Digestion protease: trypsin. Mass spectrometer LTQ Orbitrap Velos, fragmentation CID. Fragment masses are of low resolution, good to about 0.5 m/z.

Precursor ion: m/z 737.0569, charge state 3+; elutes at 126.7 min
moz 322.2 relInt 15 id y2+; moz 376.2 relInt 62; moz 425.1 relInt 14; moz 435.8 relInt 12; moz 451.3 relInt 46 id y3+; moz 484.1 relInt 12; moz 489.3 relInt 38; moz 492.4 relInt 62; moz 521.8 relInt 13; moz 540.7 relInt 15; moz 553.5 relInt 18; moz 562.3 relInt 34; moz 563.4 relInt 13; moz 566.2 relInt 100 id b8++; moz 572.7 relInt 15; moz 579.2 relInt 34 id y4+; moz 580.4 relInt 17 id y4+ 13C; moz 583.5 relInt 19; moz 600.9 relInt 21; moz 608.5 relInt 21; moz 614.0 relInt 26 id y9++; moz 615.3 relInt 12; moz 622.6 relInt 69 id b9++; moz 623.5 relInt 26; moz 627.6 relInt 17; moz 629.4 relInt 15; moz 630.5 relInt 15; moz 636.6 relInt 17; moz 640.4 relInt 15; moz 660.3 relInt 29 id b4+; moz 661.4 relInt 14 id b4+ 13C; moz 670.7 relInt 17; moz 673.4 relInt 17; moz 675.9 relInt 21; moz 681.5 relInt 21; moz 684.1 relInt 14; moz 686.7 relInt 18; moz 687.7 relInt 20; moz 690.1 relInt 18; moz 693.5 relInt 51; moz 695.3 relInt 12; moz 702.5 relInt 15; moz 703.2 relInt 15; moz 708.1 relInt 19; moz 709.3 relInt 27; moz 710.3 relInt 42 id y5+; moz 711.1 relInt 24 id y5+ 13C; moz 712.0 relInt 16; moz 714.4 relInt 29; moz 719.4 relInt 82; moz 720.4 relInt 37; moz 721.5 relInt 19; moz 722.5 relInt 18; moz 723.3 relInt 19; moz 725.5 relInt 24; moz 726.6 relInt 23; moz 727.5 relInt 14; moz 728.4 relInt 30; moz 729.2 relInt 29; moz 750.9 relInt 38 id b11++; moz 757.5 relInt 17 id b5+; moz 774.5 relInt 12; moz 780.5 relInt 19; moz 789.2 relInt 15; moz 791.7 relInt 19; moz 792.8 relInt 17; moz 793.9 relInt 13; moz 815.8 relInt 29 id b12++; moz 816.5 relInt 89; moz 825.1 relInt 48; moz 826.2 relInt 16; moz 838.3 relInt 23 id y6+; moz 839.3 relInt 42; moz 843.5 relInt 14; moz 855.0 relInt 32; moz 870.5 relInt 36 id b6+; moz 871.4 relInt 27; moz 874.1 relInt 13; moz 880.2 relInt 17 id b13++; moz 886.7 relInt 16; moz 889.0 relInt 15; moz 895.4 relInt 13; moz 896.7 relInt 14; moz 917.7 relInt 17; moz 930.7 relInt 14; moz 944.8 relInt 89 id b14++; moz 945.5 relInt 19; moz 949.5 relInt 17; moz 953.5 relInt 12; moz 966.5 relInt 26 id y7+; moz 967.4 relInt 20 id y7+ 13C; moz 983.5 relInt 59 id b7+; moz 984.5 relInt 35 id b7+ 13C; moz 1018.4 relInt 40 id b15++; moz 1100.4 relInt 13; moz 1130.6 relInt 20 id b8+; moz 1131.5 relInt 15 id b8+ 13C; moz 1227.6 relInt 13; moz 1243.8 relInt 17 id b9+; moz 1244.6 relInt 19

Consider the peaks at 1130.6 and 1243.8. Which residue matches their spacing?
The two peaks differ by 113.2; this matches leucine or isoleucine (L/I), residue mass 113.1.

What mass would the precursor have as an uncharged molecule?
2208.149 Da, i.e. (m/z − 1.00728) × 3.

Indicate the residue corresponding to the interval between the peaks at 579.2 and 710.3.
Gap 131.1: methionine (M), residue mass 131.0.

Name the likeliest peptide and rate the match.
[+229.1629]-DVSEPIIFLQQMQEFR, probability 99%

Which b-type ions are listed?
b4, b5, b6, b7, b8, b9, b11, b12, b13, b14 and b15.

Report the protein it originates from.
E3 ubiquitin-protein ligase TRIM13 (Trim13, Q9CYB0), residues 241 to 256.